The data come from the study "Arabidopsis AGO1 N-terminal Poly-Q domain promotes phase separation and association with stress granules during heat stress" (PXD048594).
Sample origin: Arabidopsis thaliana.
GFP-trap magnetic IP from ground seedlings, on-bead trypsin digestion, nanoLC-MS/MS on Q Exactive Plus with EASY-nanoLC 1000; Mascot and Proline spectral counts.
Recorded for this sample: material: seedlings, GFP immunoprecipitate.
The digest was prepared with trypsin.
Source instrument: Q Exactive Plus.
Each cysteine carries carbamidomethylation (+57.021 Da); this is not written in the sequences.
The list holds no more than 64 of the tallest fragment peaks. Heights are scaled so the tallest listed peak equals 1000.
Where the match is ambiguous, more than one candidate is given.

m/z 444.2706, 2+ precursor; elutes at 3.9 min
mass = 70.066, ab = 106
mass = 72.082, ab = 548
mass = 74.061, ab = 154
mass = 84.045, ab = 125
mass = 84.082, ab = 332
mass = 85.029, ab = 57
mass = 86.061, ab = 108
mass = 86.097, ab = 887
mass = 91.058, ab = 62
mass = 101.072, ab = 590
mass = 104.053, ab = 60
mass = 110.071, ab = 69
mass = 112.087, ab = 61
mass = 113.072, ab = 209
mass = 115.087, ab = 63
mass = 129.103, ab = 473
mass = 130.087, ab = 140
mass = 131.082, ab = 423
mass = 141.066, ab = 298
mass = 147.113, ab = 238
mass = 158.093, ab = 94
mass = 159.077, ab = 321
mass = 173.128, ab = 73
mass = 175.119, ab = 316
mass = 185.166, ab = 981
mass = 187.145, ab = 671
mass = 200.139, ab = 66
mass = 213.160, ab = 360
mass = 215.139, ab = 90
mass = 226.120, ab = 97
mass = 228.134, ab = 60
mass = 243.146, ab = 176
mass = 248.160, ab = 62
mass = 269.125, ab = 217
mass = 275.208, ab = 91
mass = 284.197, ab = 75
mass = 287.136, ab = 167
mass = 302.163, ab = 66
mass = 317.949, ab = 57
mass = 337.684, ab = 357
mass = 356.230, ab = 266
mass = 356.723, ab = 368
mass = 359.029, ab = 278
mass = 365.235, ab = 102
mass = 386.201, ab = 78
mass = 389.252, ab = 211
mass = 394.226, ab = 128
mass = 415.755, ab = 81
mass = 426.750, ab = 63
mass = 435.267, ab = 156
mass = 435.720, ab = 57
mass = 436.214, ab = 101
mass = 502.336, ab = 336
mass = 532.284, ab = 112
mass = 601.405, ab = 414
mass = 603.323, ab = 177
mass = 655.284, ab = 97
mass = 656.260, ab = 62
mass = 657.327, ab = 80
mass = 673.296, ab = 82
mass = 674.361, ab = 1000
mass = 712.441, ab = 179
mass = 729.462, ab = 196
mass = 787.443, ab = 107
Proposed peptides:
#1 GTQVINKK | secure
PTMs: none
Chemical formula: C38H70N12O12
Theoretical neutral mass: 886.5236 Da
Intensity explained: 52%
Bonds covered: 7 of 7
Neutral mass: 886.527 Da
Order not fixed by the main ion series: none
Annotation:
mass = 70.066, ab = 106, label = ?
mass = 72.082, ab = 548, label = V immonium
mass = 74.061, ab = 154, label = T immonium
mass = 84.045, ab = 125, label = Q-NH3 immonium
mass = 84.082, ab = 332, label = K-NH3 immonium
mass = 85.029, ab = 57, label = ?
mass = 86.061, ab = 108, label = ?
mass = 86.097, ab = 887, label = L/I immonium
mass = 91.058, ab = 62, label = ?
mass = 101.072, ab = 590, label = Q immonium
mass = 104.053, ab = 60, label = ?
mass = 110.071, ab = 69, label = ?
mass = 112.087, ab = 61, label = ?
mass = 113.072, ab = 209, label = ?
mass = 115.087, ab = 63, label = ?
mass = 129.103, ab = 473, label = y(1)-H2O
mass = 130.087, ab = 140, label = y(1)-NH3
mass = 131.082, ab = 423, label = a(2)
mass = 141.066, ab = 298, label = b(2)-H2O
mass = 147.113, ab = 238, label = y(1)
mass = 158.093, ab = 94, label = ?
mass = 159.077, ab = 321, label = b(2)
mass = 173.128, ab = 73, label = ?
mass = 175.119, ab = 316, label = ?
mass = 185.166, ab = 981, label = ?
mass = 187.145, ab = 671, label = ?
mass = 200.139, ab = 66, label = ?
mass = 213.160, ab = 360, label = ?
mass = 215.139, ab = 90, label = ?
mass = 226.120, ab = 97, label = ?
mass = 228.134, ab = 60, label = ?
mass = 243.146, ab = 176, label = ?
mass = 248.160, ab = 62, label = ?
mass = 269.125, ab = 217, label = b(3)-H2O
mass = 275.208, ab = 91, label = y(2)
mass = 284.197, ab = 75, label = ?
mass = 287.136, ab = 167, label = b(3)
mass = 302.163, ab = 66, label = ?
mass = 317.949, ab = 57, label = ?
mass = 337.684, ab = 357, label = ?
mass = 356.230, ab = 266, label = internal INK
mass = 356.723, ab = 368, label = y(6)-NH3 2+
mass = 359.029, ab = 278, label = ?
mass = 365.235, ab = 102, label = y(6) 2+
mass = 386.201, ab = 78, label = b(4)
mass = 389.252, ab = 211, label = y(3)
mass = 394.226, ab = 128, label = ?
mass = 415.755, ab = 81, label = y(7) 2+
mass = 426.750, ab = 63, label = ?
mass = 435.267, ab = 156, label = p-H2O 2+
mass = 435.720, ab = 57, label = ?
mass = 436.214, ab = 101, label = ?
mass = 502.336, ab = 336, label = y(4)
mass = 532.284, ab = 112, label = ?
mass = 601.405, ab = 414, label = y(5)
mass = 603.323, ab = 177, label = ?
mass = 655.284, ab = 97, label = ?
mass = 656.260, ab = 62, label = ?
mass = 657.327, ab = 80, label = ?
mass = 673.296, ab = 82, label = ?
mass = 674.361, ab = 1000, label = ?
mass = 712.441, ab = 179, label = y(6)-NH3
mass = 729.462, ab = 196, label = y(6)
mass = 787.443, ab = 107, label = ?